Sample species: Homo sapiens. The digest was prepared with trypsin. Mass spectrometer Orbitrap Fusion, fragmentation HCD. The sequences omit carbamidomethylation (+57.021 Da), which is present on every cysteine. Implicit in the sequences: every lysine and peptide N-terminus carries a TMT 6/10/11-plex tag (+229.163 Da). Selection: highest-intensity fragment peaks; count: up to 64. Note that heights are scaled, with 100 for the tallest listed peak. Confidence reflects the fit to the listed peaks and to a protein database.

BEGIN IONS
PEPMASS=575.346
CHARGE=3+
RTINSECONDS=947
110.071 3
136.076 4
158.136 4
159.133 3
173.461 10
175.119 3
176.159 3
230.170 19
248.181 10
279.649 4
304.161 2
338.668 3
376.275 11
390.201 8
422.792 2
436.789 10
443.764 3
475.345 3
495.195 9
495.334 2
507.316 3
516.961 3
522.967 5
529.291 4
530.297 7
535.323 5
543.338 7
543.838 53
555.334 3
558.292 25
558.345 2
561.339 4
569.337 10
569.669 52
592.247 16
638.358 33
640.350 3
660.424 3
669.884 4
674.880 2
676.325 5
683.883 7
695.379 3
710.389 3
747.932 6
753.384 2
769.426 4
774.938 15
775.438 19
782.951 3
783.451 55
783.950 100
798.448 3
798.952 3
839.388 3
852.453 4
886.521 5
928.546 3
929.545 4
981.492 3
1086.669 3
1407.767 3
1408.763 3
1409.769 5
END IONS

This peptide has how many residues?
Length: 8 residues.

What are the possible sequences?
RKEVDMMK
Confidence: 99%

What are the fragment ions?
whole tag 230.17, y1 376.28, b3++ 436.79, y2 507.32, b5-NH3++ 535.32, b5++ 543.84, precursor-H2O+++ 569.34, precursor-NH3+++ 569.67, y3 638.36, y7++ 669.88, b7++ 674.88, y4 753.38, y5 852.45, y6 981.49, b5 1086.67

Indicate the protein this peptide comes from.
N(G),N(G)-dimethylarginine dimethylaminohydrolase 1 (DDAH1, O94760), residues 99 to 106.

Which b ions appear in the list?
b3, b5 and b7.

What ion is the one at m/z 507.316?
You are looking at y2 at m/z 507.316, which corresponds to the last 2 residues (MK), charge 1+.